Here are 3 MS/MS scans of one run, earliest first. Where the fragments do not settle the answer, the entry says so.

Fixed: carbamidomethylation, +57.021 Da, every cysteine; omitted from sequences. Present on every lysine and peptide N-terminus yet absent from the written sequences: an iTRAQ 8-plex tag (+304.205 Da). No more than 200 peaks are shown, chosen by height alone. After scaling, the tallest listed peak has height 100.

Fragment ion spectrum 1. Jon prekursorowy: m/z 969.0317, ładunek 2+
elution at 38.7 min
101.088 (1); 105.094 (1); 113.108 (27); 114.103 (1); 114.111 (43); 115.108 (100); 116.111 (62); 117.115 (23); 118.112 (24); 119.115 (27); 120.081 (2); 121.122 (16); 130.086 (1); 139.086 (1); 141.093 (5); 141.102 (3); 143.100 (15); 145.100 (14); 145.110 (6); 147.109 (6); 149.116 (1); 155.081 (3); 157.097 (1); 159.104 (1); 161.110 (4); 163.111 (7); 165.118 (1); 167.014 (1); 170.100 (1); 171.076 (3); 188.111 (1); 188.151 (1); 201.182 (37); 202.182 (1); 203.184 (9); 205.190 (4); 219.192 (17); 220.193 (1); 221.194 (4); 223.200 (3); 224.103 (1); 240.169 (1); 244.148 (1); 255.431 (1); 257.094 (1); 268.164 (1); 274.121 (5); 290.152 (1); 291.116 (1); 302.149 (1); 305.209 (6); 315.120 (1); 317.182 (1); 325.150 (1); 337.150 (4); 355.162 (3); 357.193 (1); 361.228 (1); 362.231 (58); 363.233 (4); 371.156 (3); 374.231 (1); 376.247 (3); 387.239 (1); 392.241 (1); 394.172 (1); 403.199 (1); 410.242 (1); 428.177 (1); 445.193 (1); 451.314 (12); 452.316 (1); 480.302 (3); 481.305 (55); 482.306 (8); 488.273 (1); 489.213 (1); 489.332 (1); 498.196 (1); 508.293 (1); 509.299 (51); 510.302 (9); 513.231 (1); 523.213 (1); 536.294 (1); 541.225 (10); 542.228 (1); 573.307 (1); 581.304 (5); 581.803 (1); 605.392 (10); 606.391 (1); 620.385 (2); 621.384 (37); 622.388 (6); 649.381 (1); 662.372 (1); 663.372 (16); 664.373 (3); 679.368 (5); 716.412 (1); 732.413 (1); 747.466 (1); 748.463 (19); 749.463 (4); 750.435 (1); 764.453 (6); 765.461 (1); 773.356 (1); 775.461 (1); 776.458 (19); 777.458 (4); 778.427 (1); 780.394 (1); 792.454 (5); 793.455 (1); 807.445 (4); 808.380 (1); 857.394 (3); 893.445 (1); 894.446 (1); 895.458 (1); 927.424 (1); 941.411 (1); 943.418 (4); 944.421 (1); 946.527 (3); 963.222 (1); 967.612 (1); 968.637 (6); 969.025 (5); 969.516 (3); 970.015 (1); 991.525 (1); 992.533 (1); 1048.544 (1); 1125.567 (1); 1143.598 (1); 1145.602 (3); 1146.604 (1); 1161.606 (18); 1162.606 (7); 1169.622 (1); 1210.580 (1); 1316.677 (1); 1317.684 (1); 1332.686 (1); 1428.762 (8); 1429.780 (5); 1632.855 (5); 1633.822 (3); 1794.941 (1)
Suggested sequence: GFPGLP[Oxidation]GPSGEP[Oxidation]GK
Est. probability: 75%
Identified fragments: 113.108 (reporter ion), 114.103 (reporter ion), 114.111 (reporter ion), 115.108 (reporter ion), 116.111 (reporter ion), 117.115 (reporter ion), 118.112 (reporter ion), 119.115 (reporter ion), 121.122 (reporter ion), 155.081 (internal PG), 171.076 (internal P[Oxidation]G), 268.164 (internal PGL), 302.149 (internal FPG), 305.209 (whole tag), 355.162 (internal P[Oxidation]GPS), 362.231 (b1+), 363.233 (b1+ iso1), 371.156 (internal PSGE), 451.314 (y1+), 452.316 (y1+ iso1), 481.305 (a2+), 482.306 (a2+ iso1), 509.299 (b2+), 510.302 (b2+ iso1), 541.225 (internal P[Oxidation]GPSGE), 542.228 (internal P[Oxidation]GPSGE iso1), 581.304 (y9++), 581.803 (y9++ iso1), 621.384 (y3+), 622.388 (y3+ iso1), 663.372 (b4+), 664.373 (b4+ iso1), 732.413 (y4-H2O+), 748.463 (a5+), 749.463 (a5+ iso1), 750.435 (y4+), 776.458 (b5+), 777.458 (b5+ iso1), 807.445 (y5+), 946.527 (b7+), 969.025 (precursor++), 991.525 (y7+), 992.533 (y7+ iso1), 1048.544 (y8+), 1143.598 (y9-H2O+), 1161.606 (y9+), 1162.606 (y9+ iso1), 1169.622 (b10-H2O+), 1316.677 (b11+), 1317.684 (b11+ iso1), 1428.762 (y12+)

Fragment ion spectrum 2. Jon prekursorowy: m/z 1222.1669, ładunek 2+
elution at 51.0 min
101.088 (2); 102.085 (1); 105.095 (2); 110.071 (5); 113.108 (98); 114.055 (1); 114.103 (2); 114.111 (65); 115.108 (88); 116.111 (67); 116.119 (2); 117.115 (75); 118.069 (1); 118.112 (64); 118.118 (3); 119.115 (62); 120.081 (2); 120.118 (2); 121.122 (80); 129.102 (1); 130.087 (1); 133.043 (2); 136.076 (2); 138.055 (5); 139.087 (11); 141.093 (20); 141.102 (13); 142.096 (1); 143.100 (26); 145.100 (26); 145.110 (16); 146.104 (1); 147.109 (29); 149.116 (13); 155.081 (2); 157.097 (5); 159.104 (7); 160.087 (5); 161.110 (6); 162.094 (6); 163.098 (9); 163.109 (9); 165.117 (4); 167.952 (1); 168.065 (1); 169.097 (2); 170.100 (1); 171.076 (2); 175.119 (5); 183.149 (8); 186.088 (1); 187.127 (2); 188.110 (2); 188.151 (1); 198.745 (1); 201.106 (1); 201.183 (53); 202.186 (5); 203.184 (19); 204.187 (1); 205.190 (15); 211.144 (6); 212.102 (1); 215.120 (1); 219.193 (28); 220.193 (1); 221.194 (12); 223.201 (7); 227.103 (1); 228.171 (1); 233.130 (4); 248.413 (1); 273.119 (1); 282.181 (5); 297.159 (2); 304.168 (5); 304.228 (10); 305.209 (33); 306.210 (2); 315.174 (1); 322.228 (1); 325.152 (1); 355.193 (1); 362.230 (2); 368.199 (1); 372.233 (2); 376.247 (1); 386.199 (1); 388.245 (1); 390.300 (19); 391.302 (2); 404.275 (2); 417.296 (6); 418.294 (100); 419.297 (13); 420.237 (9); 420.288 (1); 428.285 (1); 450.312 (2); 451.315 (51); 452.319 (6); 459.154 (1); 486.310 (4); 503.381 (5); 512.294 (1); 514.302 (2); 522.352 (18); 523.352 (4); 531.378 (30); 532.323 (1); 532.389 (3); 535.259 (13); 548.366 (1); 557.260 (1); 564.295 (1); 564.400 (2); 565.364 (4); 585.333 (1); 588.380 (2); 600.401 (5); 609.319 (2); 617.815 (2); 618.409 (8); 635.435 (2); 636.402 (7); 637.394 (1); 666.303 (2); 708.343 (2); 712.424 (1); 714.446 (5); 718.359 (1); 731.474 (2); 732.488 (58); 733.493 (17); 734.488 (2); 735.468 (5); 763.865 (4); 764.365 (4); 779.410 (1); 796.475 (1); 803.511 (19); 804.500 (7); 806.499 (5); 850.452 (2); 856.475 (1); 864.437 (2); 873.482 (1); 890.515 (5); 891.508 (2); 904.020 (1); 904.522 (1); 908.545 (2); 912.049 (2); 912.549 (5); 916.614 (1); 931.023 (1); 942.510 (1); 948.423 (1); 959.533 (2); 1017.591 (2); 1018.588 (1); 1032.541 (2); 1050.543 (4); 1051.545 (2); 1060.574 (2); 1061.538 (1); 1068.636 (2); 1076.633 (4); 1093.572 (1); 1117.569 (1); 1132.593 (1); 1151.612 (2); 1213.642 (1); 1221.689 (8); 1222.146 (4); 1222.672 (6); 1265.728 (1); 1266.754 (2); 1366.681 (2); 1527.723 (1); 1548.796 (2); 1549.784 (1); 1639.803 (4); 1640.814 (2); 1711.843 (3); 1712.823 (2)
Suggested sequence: IISNASCTTNCLAPLAK at M+1
Est. probability: 99%
Formula: C90[13C]14H180N28[15N]2O32S2
Calculated monoisotopic mass: 2441.3232 Da
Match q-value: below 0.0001
Identified fragments: 113.108 (reporter ion), 114.103 (reporter ion), 114.111 (reporter ion), 115.108 (reporter ion), 116.111 (reporter ion), 116.119 (reporter ion), 117.115 (reporter ion), 118.112 (reporter ion), 118.118 (reporter ion), 119.115 (reporter ion), 120.118 (reporter ion), 121.122 (reporter ion), 133.043 (Imm-C(cam)), 273.119 (internal SNA), 282.181 (internal LAP), 305.209 (whole tag), 306.210 (whole tag iso1), 386.199 (internal ISNA), 390.300 (a1+), 391.302 (a1+ iso1), 418.294 (b1+), 419.297 (b1+ iso1), 451.315 (y1+), 452.319 (y1+ iso1), 503.381 (a2+), 522.352 (y2+), 523.352 (y2+ iso1), 531.378 (b2+), 600.401 (b3-H2O+), 618.409 (b3+), 635.435 (y3+), 714.446 (b4-H2O+), 732.488 (y4+), 733.493 (y4+ iso1), 890.515 (b6+), 916.614 (y6+), 1032.541 (b7-H2O+), 1050.543 (b7+), 1051.545 (b7+ iso1), 1076.633 (y7+), 1366.681 (b10+), 1639.803 (b12+), 1640.814 (b12+ iso1)

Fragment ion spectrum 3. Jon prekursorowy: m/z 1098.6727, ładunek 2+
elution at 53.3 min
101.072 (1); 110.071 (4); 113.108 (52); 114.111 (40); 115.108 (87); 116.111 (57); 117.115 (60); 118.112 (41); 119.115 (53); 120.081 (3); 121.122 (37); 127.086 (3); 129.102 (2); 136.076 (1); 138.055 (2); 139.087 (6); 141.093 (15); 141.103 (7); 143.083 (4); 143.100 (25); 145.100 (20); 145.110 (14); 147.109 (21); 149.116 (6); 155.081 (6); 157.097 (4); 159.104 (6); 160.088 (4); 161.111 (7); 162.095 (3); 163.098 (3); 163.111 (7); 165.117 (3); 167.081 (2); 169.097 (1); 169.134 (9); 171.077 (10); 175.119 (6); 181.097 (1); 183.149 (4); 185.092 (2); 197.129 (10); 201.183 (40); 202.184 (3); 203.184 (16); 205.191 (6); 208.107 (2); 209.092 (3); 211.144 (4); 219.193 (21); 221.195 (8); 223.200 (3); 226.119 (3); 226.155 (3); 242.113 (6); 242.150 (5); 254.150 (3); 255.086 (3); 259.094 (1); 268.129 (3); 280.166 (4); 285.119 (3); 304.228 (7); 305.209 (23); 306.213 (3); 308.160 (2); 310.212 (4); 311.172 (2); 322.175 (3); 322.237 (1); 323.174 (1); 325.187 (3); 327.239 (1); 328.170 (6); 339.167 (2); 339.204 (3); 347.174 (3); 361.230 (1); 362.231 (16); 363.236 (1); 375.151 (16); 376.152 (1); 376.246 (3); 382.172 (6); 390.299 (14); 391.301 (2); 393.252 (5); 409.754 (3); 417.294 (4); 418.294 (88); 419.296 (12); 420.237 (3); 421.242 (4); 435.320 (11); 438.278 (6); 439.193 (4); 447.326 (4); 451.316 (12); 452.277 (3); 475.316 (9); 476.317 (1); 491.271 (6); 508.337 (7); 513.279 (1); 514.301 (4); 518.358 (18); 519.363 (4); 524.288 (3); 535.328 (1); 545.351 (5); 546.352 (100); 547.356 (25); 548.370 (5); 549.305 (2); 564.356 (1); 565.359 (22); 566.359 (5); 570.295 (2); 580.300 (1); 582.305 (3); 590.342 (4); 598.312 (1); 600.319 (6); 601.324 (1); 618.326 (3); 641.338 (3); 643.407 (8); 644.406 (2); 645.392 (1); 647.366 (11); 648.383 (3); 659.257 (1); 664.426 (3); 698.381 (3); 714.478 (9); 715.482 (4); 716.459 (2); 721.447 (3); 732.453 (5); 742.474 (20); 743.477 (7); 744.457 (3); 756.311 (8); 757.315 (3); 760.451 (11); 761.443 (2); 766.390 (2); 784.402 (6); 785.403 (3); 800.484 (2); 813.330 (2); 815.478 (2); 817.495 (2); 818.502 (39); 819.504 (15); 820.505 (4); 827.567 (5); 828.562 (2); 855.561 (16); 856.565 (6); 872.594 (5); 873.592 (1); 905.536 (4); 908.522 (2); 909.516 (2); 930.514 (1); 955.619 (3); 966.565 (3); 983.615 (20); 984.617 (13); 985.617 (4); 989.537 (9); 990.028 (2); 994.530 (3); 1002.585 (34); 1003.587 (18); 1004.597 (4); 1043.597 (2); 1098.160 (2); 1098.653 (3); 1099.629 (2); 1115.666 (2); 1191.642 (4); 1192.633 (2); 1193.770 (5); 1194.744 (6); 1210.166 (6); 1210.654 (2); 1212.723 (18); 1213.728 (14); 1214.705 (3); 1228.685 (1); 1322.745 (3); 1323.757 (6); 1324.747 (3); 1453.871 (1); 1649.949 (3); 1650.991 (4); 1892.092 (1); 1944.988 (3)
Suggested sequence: LQPVLQPLPSPGVGGK at M+1
Est. probability: 99%
Formula: C87[13C]14H171N25[15N]2O26
Calculated monoisotopic mass: 2194.3299 Da
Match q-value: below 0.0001
Identified fragments: 101.072 (Imm-Q), 113.108 (reporter ion), 114.111 (reporter ion), 115.108 (reporter ion), 116.111 (reporter ion), 117.115 (reporter ion), 118.112 (reporter ion), 119.115 (reporter ion), 121.122 (reporter ion), 127.086 (internal PG-CO), 129.102 (internal GV-CO), 155.081 (internal PG), 157.097 (internal GV), 167.081 (internal PS-H2O), 169.134 (internal PV-CO), 183.149 (internal PL-CO), 185.092 (internal PS), 197.129 (internal PV), 211.144 (internal PL), 226.119 (internal QP), 242.113 (internal SPG), 242.150 (internal LQ), 254.150 (internal PGV), 305.209 (whole tag), 306.213 (whole tag iso1), 310.212 (internal PVL), 311.172 (internal PGVG), 325.187 (internal QPV), 339.167 (internal PSPG), 339.204 (internal LQP), 390.299 (a1+), 391.301 (a1+ iso1), 418.294 (b1+), 419.296 (b1+ iso1), 451.316 (y1+), 508.337 (y2+), 518.358 (a2+), 519.363 (a2+ iso1), 546.352 (b2+), 547.356 (b2+ iso1), 549.305 (internal PLPSPG), 565.359 (y3+), 566.359 (y3+ iso1), 643.407 (b3+), 644.406 (b3+ iso1), 664.426 (y4+), 714.478 (a4+), 715.482 (a4+ iso1), 721.447 (y5+), 742.474 (b4+), 743.477 (b4+ iso1), 818.502 (y6+), 819.504 (y6+ iso1), 820.505 (y6+ iso2), 827.567 (a5+), 855.561 (b5+), 856.565 (b5+ iso1), 905.536 (y7+), 955.619 (a6+), 983.615 (b6+), 984.617 (b6+ iso1), 985.617 (b6+ iso2), 1002.585 (y8+), 1003.587 (y8+ iso1), 1004.597 (y8+ iso2), 1115.666 (y9+), 1212.723 (y10+), 1213.728 (y10+ iso1), 1323.757 (y11-NH3+), 1453.871 (y12+)

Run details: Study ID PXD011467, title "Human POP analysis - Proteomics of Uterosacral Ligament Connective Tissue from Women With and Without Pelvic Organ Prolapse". Organism(s): Homo sapiens. Experimental condition: material: uterosacral ligament connective tissue. Proteolytic enzyme: trypsin. Spectra were acquired on Q Exactive.